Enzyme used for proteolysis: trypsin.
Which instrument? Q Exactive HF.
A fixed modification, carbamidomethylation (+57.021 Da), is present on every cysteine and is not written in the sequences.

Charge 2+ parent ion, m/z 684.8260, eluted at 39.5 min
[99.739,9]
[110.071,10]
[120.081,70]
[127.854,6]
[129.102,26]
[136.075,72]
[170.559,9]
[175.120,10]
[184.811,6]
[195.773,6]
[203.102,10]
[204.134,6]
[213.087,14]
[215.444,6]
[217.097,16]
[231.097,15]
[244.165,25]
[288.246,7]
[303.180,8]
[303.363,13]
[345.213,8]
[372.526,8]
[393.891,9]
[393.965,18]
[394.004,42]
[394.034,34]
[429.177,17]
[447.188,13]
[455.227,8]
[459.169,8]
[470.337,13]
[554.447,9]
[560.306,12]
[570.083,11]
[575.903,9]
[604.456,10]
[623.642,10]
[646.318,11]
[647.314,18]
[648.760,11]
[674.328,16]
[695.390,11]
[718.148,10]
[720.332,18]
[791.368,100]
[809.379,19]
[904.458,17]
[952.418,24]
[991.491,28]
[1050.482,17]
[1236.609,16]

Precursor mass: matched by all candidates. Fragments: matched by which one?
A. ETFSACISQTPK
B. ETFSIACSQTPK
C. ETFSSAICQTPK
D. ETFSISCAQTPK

Best fit: B
b and y ion matches: 6 for A, 8 for B, 5 for C and 6 for D.

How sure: 99%
Annotation:
* 244.165 = y2 +PK
* 345.213 = y3 +T
* 560.306 = y5 +SQ
* 720.332 = y6 +C
* 791.368 = y7 +A
* 904.458 = y8 +I
* 991.491 = y9 +S
* 231.097 = b2 +ET
* 129.102 = y1-H2O
* 213.087 = b2-H2O
* 447.188 = b4-H2O
* 203.102 = a2
* 120.081 = imm. F